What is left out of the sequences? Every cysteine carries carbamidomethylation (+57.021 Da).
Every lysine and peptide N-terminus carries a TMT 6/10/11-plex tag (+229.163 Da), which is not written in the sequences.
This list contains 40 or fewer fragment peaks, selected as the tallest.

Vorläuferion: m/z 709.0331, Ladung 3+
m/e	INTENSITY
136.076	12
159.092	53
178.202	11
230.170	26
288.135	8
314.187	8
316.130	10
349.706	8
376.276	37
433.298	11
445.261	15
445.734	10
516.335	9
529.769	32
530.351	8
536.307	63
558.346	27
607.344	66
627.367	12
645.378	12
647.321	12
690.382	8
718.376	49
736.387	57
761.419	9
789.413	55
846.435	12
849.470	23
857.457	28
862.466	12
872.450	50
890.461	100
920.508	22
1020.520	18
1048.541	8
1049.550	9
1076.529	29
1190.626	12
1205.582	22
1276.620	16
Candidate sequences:
1. TNLCATWEALEACK (almost certain, 99%)
Modified residues: only the fixed ones
Calculated mass: 2124.0749 Da
Share of listed intensity explained: 75%
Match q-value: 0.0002
Neutral mass: 2124.077 Da
Order not fixed by the main ion series: T1-N2
Peak labels: y(1) 376.276; y(2) 536.307; y(3) 607.344; y(4) 736.387; y(5) 849.470; y(6) 920.508; y(7) 1049.550; b(2) 445.261; b(3) 558.346; b(4) 718.376; b(5) 789.413; b(6) 890.461; b(8) 1205.582; b(9) 1276.620; b(6)-H2O 872.450; a(3) 530.351; a(4) 690.382; a(5) 761.419; a(6) 862.466; TW internal 288.135; WE internal 316.130; imm. W 159.092; tag ion 230.170

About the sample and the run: Taxon: Mus musculus. Conditions of this sample: run type: fraction series; material: liver; genotype: Hlcs floxed; time: 24 h fasted; tmt mix: eGFP-injected control and iCre-injected Hlcs liver knockout; fraction: 6. Enzyme used for proteolysis: trypsin. Note that the data were acquired on Orbitrap Fusion Lumos with HCD fragmentation.